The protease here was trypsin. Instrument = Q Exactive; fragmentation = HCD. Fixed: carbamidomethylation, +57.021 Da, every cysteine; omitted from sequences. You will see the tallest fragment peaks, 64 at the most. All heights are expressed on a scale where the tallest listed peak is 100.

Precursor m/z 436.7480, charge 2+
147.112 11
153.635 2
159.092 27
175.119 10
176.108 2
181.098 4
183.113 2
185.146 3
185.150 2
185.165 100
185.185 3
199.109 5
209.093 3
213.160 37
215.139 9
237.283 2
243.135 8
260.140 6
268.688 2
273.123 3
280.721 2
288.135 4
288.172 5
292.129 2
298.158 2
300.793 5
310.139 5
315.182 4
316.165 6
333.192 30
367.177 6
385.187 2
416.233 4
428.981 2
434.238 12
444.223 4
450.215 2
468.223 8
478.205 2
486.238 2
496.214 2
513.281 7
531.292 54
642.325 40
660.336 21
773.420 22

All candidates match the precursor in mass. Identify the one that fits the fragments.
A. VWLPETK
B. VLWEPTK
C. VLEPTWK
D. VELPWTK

Candidate C, VLEPTWK.

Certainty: near certain, 99%
Fragment annotation: 147.112 -> y1 +K; 333.192 -> y2 +W; 434.238 -> y3 +T; 531.292 -> y4 +P; 660.336 -> y5 +E; 773.420 -> y6 +L; 213.160 -> b2 +VL; 315.182 -> y2-H2O; 316.165 -> y2-NH3; 416.233 -> y3-H2O; 513.281 -> y4-H2O; 642.325 -> y5-H2O; 185.165 -> a2; 181.098 -> int(PT-H2O); 199.109 -> int(PT); 215.139 -> int(LE-CO); 243.135 -> int(LE); 260.140 -> int(TW-CO); 288.135 -> int(TW); 367.177 -> int(PTW-H2O); 385.187 -> int(PTW); 159.092 -> W immonium